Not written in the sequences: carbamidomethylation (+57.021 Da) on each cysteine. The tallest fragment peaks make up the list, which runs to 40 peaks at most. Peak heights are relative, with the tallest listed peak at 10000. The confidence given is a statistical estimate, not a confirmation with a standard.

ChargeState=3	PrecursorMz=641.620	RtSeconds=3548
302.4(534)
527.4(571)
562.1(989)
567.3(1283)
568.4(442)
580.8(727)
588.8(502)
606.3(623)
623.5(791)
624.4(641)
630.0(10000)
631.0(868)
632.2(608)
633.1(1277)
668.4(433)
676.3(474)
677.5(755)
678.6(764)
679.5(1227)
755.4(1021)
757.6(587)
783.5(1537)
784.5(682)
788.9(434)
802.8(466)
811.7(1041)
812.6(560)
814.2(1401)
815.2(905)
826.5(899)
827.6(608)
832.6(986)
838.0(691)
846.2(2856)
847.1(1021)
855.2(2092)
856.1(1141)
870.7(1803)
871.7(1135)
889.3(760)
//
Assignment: TLSPGDSFSTFDTPYCK - probable
Modified residues: only the fixed ones
Chemical formula: C85H123N19O30S
Backbone bonds with an ion: 5 of 16
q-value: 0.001
Source protein: Omega-amidase NIT2 (Nit2, Q9JHW2)
Organism: Mus musculus
Measured neutral mass: 1921.838 Da
Identified fragments: y4+ at 567.3 | y6+ at 783.5 | y10++ at 633.1 | y14++ at 811.7 | y15++ at 855.2 | b3+ at 302.4 | y4+ iso1 at 568.4 | y6+ iso1 at 784.5

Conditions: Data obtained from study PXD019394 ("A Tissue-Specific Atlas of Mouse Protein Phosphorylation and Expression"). The sample was obtained from Mus musculus. Conditions of this sample: run type: fraction series; material: brain; extract: whole proteome, in-gel tryptic digest; fraction: 10. Proteins were proteolysed with trypsin. The instrument was LTQ Orbitrap, and the fragmentation method was CID. MS2 resolution: low (0.5 m/z tolerance).